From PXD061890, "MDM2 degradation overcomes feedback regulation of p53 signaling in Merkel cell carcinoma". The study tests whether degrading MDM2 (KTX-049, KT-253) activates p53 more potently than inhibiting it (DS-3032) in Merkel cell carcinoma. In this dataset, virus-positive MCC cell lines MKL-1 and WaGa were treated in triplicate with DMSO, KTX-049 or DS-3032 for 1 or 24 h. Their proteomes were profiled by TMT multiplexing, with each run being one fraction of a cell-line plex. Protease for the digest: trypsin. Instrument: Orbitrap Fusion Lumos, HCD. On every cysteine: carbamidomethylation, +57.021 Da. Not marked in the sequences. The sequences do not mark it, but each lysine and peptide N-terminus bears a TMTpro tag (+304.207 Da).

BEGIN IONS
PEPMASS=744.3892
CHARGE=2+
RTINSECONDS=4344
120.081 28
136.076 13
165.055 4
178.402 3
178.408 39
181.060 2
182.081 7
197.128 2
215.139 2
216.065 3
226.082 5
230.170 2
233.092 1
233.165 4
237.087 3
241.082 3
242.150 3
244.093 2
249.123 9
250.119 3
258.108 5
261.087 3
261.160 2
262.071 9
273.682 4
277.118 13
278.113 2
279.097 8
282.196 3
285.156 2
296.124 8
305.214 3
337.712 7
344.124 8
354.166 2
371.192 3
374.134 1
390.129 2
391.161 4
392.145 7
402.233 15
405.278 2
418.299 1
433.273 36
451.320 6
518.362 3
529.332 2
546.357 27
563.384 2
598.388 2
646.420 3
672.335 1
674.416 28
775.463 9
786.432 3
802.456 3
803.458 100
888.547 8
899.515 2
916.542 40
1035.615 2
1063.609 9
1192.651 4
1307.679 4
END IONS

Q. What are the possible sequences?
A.
1. QLQEIFENY | 0.99

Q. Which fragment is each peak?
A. 120.081 [Imm-F]; 136.076 [Imm-Y]; 182.081 [y1]; 226.082 [int. EN-H2O]; 233.165 [int. IF-CO]; 242.150 [int. LQ]; 244.093 [int. EN]; 249.123 [int. FE-CO]; 258.108 [int. QE]; 261.160 [int. IF]; 277.118 [int. FE]; 278.113 [y2-H2O]; 279.097 [y2-NH3]; 296.124 [y2]; 305.214 [intact tag]; 371.192 [int. LQE]; 391.161 [int. FEN]; 405.278 [a1]; 433.273 [b1]; 518.362 [a2]; 529.332 [b2-NH3]; 546.357 [b2]; 646.420 [a3]; 674.416 [b3]; 775.463 [a4]; 786.432 [b4-NH3]; 803.458 [b4]; 888.547 [a5]; 899.515 [b5-NH3]; 916.542 [b5]; 1035.615 [a6]; 1063.609 [b6]; 1192.651 [b7]

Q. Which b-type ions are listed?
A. b1, b2, b3, b4, b5, b6 and b7.